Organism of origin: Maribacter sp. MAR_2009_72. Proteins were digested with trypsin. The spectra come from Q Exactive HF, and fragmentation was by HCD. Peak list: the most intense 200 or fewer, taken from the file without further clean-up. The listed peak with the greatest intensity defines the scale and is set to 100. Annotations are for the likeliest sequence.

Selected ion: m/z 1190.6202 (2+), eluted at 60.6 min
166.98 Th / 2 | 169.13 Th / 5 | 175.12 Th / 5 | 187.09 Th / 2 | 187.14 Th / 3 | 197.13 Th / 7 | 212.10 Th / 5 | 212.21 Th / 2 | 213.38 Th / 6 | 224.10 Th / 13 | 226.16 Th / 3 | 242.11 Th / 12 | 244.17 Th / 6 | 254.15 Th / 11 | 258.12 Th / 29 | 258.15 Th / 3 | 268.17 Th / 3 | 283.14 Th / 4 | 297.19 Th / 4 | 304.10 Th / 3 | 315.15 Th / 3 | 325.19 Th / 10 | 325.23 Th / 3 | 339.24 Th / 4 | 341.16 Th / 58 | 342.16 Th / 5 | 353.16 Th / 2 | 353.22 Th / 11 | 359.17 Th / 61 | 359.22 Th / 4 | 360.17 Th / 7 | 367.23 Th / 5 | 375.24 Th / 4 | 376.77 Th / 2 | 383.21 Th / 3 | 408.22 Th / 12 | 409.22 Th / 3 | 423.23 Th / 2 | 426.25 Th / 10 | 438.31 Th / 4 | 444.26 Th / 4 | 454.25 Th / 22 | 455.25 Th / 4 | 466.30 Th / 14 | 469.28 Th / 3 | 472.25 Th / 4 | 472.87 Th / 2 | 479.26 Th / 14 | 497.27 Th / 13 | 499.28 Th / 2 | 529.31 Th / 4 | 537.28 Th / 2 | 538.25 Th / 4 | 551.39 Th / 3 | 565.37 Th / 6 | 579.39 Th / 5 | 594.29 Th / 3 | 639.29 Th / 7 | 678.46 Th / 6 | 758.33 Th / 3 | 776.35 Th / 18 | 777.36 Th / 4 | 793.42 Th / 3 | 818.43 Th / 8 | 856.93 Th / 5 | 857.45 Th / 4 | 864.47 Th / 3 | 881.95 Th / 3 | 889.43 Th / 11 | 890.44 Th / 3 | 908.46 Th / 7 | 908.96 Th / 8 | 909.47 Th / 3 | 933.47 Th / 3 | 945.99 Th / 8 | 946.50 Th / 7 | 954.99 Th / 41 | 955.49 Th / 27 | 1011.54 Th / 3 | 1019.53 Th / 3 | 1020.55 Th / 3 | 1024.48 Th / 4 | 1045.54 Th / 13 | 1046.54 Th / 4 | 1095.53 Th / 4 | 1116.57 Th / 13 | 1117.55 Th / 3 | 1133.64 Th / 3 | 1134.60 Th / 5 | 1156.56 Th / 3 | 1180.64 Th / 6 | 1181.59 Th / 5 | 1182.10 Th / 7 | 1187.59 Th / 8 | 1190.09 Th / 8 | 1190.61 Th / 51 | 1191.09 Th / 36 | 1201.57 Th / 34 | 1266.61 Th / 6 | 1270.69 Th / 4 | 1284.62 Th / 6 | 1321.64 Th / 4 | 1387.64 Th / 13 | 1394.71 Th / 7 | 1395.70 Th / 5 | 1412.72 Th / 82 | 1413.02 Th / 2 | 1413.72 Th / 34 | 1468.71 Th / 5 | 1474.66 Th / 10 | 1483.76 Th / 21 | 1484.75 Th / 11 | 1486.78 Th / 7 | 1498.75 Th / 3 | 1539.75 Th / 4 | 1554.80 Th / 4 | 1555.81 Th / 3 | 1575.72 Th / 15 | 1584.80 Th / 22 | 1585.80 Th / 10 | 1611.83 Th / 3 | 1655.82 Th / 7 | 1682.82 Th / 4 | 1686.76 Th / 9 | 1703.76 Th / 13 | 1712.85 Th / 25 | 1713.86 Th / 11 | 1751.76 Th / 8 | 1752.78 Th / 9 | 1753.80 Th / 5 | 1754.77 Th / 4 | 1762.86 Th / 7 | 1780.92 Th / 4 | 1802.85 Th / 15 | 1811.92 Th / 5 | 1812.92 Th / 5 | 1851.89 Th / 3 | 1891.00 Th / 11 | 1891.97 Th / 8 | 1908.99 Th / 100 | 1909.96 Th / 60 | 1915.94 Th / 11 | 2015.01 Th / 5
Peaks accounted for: 169.13 PV-CO internal, 197.13 PV internal, 254.15 PVG internal, 258.12 b2, 325.19 PVGA internal, 341.16 b3-H2O, 342.16 b3-H2O M+1, 359.17 b3, 360.17 b3 M+1, 423.23 y3, 444.26 a4, 454.25 b4-H2O, 455.25 b4-H2O M+1, 472.25 b4, 497.27 PVGATA internal, 538.25 y4, 594.29 y11^2+, 639.29 y5, 758.33 y6-H2O, 776.35 y6, 777.36 y6 M+1, 856.93 y17^2+, 889.43 y7, 890.44 y7 M+1, 945.99 y19-H2O^2+, 946.50 y19-H2O^2+ M+1, 954.99 y19^2+, 955.49 y19^2+ M+1, 1011.54 y20^2+, 1045.54 y9, 1116.57 y10, 1117.55 b22^2+, 1181.59 precursor-H2O^2+, 1182.10 precursor-H2O^2+ M+1, 1187.59 y11, 1190.61 precursor^2+, 1394.71 y13-H2O, 1395.70 y13-NH3, 1412.72 y13, 1413.72 y13 M+1, 1483.76 y14, 1484.75 y14 M+1, 1584.80 y15, 1585.80 y15 M+1, 1655.82 y16, 1712.85 y17, 1713.86 y17 M+1, 1811.92 y18, 1812.92 y18 M+1, 1891.00 y19-H2O, 1891.97 y19-NH3, 1908.99 y19
Shortlist:
  AWTIPVGATAPQAAGVIHTDFEK - 0.99
Elemental formula: C109H166N28O32
Calculated monoisotopic mass: 2379.2223 Da
Intensity explained: 58%
Bond coverage: 18 of 22
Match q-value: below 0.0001
Residues whose order the peaks leave open: A1-W2, P11-Q12, G15-V16, F21-E22
Probably co-isolated: LPGVVIVQTSGEPGNDESNISIR (2+), giving 175.12 y1, 268.17 b3, 367.23 b4, 375.24 y3, 466.30 b5, 579.39 b6, 678.46 b7, 818.43 y7, 1201.57 y11, 1387.64 y13, 1575.72 y15, 1802.85 y17, 2015.01 y19